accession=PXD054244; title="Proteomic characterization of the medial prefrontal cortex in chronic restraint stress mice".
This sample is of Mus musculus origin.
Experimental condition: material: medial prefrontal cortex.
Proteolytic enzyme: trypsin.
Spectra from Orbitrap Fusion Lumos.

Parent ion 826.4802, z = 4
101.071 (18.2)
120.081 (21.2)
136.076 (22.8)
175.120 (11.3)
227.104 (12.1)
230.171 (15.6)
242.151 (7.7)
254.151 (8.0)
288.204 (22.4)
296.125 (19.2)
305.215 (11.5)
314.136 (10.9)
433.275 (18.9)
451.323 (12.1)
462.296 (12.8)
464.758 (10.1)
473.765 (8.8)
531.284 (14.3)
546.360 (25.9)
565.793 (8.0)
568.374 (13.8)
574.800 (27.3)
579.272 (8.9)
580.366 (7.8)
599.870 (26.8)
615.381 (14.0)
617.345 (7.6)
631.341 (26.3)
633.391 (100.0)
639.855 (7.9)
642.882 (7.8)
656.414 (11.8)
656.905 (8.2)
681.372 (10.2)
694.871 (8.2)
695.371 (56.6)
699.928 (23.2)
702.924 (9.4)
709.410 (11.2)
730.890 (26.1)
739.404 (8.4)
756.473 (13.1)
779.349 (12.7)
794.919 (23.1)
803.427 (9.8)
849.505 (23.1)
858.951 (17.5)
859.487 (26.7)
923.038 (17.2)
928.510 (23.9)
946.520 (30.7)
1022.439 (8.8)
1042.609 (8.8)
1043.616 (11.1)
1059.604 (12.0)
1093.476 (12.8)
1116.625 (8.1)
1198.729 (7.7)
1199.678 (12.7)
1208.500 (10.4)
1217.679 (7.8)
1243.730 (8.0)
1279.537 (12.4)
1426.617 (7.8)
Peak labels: 451.323 = y1 +K[TMTpro] | 580.366 = y2 +E | 709.410 = y3 +E | 1198.729 = y5 +GK[TMTpro] | 599.870 = y5++ | 656.414 = y6++ +L | 699.928 = y7++ +S | 756.473 = y8++ +L | 849.505 = y10++ +GE | 923.038 = y11++ +F | 1043.616 = y13++ +LQ | 433.275 = b1 +[TMTpro]-Q | 546.360 = b2 +L | 633.391 = b3 +S | 859.487 = b5 +PE | 946.520 = b6 +S | 1059.604 = b7 +L | 1116.625 = b8 +G | 1217.679 = b9 +T | 615.381 = b3-H2O | 928.510 = b6-H2O | 227.104 = internal PE | 242.151 = internal LQ | 296.125 = internal SPE-H2O | 314.136 = internal SPE | 101.071 = Q immonium | 120.081 = F immonium | 305.215 = tag ion
Peptide call: [TMTpro]-QLSPESLGTLQFGELSLGK[TMTpro]EEK[TMTpro]
Reliability: 90%
Mods: a TMTpro tag on the N-terminus, a TMTpro tag on K19 and a TMTpro tag on K22
Formula: C129[13C]21H247N29[15N]6O46
Theoretical neutral mass: 3301.8591 Da
Precursor mass error: +9.9 ppm
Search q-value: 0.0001
Residues the ladder does not order: P4-E5, L10-Q11, G13-E14, G18-K19